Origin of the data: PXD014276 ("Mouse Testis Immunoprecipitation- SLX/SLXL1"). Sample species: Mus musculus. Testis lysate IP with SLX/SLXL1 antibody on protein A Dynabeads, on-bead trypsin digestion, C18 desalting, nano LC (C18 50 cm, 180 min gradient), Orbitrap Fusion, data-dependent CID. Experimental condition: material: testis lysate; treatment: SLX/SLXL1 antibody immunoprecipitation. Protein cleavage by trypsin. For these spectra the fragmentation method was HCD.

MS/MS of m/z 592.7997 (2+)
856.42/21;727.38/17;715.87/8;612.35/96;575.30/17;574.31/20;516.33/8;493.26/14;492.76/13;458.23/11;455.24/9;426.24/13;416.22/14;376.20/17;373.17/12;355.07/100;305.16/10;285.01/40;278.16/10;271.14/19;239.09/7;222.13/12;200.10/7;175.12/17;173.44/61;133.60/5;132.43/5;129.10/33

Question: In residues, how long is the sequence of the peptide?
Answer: A total of 11 residues.

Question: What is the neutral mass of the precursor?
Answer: 1183.585 Da, i.e. (m/z − 1.00728) × 2.

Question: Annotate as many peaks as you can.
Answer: y1 175.12; y4 416.22; y6 612.35; y7 727.38; y8 856.42; y9²⁺ 492.76; b4 458.23; internal KED 373.17; y9²⁺ iso1 493.26

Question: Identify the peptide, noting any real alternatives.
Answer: AEKEDPVGPSR
Match confidence: secure, 99%
Could also be: nothing close

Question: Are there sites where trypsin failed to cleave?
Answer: Missed sites: 1, after K3.

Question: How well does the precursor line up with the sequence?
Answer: Computed m/z 592.7989, giving +1.3 ppm error.